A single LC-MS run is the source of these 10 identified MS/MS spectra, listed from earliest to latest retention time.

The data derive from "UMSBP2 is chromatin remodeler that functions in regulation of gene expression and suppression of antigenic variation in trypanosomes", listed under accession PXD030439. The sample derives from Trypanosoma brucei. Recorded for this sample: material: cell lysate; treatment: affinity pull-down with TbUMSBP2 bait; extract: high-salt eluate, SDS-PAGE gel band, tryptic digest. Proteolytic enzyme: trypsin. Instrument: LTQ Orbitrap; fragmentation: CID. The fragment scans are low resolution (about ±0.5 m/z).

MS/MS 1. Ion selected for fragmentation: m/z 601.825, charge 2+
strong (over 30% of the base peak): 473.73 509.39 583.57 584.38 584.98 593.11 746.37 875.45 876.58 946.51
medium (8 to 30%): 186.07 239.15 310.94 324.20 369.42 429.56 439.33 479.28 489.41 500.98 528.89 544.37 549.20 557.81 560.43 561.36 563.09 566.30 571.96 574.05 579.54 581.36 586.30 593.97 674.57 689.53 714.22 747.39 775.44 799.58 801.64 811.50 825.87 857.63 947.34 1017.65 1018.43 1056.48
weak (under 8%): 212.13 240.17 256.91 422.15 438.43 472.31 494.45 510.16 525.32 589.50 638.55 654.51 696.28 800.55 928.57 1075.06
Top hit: ANAAEGEALTKK - very high
Fragment assignments: 186.07 is b_2 | 239.15 is b_3-H2O | 310.94 is b_4-NH3 | 438.43 is y_8^2+ | 439.33 is b_5-H2O | 472.31 is y_4-NH3 | 473.73 is y_9^2+ | 489.41 is y_4 | 509.39 is y_10^2+ | 528.89 is b_11^2+ | 560.43 is y_5 | 566.30 is y_11^2+ | 593.11 is precursor-H2O^2+ | 689.53 is y_6 | 696.28 is b_8-H2O | 714.22 is b_8 | 746.37 is y_7 | 747.39 is y_7 iso1 | 875.45 is y_8 | 876.58 is y_8 iso1 | 946.51 is y_9 | 947.34 is y_9 iso1 | 1017.65 is y_10 | 1056.48 is b_11

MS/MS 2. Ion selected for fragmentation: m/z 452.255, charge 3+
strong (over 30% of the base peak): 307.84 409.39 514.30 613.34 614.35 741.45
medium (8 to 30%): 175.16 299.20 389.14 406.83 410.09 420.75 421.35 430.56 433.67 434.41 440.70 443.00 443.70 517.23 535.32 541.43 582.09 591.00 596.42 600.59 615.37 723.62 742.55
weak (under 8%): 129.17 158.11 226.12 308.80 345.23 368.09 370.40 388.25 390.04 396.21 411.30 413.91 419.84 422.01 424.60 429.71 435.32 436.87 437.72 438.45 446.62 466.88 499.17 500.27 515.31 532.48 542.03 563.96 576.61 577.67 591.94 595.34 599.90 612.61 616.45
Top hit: ERVEVKPQVDR - very high
Fragment assignments: 158.11 is y_1-NH3 | 175.16 is y_1 | 307.84 is y_5^2+ | 389.14 is y_3 | 409.39 is y_10^3+ | 419.84 is b_7^2+ | 421.35 is y_7^2+ | 514.30 is b_4 | 515.31 is b_4 iso1 | 517.23 is y_4 | 535.32 is y_9^2+ | 591.00 is b_10^2+ | 595.34 is b_5-H2O | 613.34 is b_5 or y_10^2+ | 614.35 is y_5 | 615.37 is y_5 iso1 | 741.45 is b_6

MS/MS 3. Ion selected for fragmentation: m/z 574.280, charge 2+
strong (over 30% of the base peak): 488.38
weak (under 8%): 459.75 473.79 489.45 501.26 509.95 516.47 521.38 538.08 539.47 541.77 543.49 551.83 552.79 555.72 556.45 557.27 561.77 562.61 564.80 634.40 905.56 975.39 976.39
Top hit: TAPDEISEASK - high
Fragment assignments: 488.38 is y_9^2+ | 521.38 is y_5 | 975.39 is y_9 | 976.39 is y_9 iso1

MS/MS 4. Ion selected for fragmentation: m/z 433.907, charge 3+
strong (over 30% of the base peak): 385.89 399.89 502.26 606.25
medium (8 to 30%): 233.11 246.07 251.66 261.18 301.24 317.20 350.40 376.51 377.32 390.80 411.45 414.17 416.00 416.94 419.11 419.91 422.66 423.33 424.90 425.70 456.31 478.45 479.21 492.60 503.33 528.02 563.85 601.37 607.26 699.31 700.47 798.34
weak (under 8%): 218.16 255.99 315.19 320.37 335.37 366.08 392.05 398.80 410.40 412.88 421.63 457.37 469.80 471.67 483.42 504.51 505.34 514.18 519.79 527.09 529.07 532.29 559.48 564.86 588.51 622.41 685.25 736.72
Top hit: DKVLDQVGQAAR - very high
Fragment assignments: 246.07 is y_2 | 251.66 is y_5^2+ | 301.24 is y_6^2+ | 315.19 is a_3 | 317.20 is y_3 | 350.40 is b_6^2+ | 390.80 is b_7-H2O^2+ | 399.89 is b_7^2+ | 422.66 is y_8^2+ | 456.31 is b_4 | 457.37 is b_4 iso1 | 479.21 is y_9^2+ | 492.60 is b_9^2+ | 502.26 is y_5 | 503.33 is y_5 iso1 | 528.02 is b_10^2+ | 601.37 is y_6 | 699.31 is b_6 | 798.34 is b_7

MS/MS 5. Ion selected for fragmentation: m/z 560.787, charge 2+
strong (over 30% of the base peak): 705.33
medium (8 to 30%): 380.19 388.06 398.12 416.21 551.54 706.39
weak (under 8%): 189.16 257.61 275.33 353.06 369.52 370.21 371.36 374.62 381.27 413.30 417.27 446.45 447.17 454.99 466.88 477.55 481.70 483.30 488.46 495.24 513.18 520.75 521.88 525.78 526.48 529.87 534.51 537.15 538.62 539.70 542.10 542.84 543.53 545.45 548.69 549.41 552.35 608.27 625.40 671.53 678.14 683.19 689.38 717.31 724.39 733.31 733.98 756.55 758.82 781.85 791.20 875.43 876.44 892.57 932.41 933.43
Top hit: STGGIPGFEQK - very high
Fragment assignments: 388.06 is a_5 | 398.12 is b_5-H2O | 416.21 is b_5 | 417.27 is b_5 iso1 | 466.88 is y_9^2+ | 705.33 is y_6 | 706.39 is y_6 iso1 | 717.31 is b_8 | 875.43 is y_8 | 876.44 is y_8 iso1 | 932.41 is y_9 | 933.43 is y_9 iso1

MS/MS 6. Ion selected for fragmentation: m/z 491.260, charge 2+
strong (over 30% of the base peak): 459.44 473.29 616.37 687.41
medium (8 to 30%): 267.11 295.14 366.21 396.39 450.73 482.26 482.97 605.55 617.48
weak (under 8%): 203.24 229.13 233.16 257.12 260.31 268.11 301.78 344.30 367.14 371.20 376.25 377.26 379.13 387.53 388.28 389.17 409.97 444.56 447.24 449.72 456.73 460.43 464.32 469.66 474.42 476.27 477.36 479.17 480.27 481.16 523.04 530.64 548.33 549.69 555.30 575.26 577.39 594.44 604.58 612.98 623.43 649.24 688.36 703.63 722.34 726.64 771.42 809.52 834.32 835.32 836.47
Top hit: M[Oxidation]FADLQIK - very high
Fragment assignments: 260.31 is y_2 | 267.11 is a_2 | 295.14 is b_2 | 366.21 is b_3 | 367.14 is b_3 iso1 | 371.20 is y_3-NH3 | 388.28 is y_3 | 481.16 is b_4 | 482.26 is precursor-H2O^2+ | 616.37 is y_5 | 617.48 is y_5 iso1 | 687.41 is y_6 | 688.36 is y_6 iso1 | 722.34 is b_6

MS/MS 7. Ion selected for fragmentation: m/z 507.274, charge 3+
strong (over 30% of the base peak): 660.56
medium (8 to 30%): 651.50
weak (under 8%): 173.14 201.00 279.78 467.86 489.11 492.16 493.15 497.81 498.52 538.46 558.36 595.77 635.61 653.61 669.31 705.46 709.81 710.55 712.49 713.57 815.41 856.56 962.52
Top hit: TVEDLEKFPGIGSK - very high
Fragment assignments: 173.14 is a_2 | 538.46 is y_10^2+ | 651.50 is y_12-H2O^2+ | 660.56 is y_12^2+ | 705.46 is y_7 | 815.41 is b_7

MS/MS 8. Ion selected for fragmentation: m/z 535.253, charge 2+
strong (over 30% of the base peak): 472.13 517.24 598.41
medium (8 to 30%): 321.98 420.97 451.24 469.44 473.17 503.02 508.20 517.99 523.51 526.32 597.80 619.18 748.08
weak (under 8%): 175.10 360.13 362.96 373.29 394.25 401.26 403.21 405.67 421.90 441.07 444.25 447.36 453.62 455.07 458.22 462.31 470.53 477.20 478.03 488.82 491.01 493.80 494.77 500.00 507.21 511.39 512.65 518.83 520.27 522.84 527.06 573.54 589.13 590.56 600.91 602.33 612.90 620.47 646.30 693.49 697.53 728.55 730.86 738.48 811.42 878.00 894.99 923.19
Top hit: [Acetyl]-SENVFEFR - very high
Fragment assignments: 175.10 is y_1 | 321.98 is y_2 | 451.24 is y_3 | 455.07 is b_4-NH3 | 472.13 is b_4 | 473.17 is b_4 iso1 | 526.32 is precursor-H2O^2+ | 598.41 is y_4 | 619.18 is b_5 | 748.08 is b_6 | 811.42 is y_6

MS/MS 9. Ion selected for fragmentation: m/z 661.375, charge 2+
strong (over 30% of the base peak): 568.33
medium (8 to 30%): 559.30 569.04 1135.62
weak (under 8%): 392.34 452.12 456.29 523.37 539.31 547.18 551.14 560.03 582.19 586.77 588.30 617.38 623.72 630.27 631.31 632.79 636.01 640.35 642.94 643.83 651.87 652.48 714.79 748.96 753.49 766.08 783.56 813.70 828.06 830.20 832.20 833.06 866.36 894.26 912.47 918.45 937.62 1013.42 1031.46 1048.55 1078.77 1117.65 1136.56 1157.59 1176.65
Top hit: SVPTALLTFTGSK - very high
Fragment assignments: 392.34 is y_4 | 539.31 is y_5 | 559.30 is y_11-H2O^2+ | 568.33 is y_11^2+ | 640.35 is y_6 | 753.49 is y_7 | 783.56 is b_8 | 866.36 is y_8 | 1117.65 is y_11-H2O | 1135.62 is y_11 | 1136.56 is y_11 iso1

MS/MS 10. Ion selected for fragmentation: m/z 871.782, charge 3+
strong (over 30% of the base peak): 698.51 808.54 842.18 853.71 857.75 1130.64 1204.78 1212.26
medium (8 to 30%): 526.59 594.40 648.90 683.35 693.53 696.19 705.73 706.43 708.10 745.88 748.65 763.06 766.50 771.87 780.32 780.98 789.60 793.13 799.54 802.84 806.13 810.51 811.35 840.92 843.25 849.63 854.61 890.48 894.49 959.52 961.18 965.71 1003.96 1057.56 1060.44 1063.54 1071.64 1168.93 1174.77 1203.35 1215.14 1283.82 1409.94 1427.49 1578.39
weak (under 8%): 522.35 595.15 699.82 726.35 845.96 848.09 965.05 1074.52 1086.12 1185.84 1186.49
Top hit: IEQELDTEIKPIPAEVDPELYTA - very high
Fragment assignments: 648.90 is b_11^2+ | 693.53 is y_6 | 705.73 is b_12^2+ | 789.60 is b_14^2+ | 808.54 is y_7 | 853.71 is b_15^2+ | 961.18 is b_17^2+ | 1057.56 is y_19^2+ | 1071.64 is b_9 | 1074.52 is b_19^2+ | 1130.64 is b_20^2+ | 1186.49 is y_21^2+ | 1203.35 is b_21-H2O^2+ | 1204.78 is y_11 | 1212.26 is b_21^2+ | 1409.94 is b_12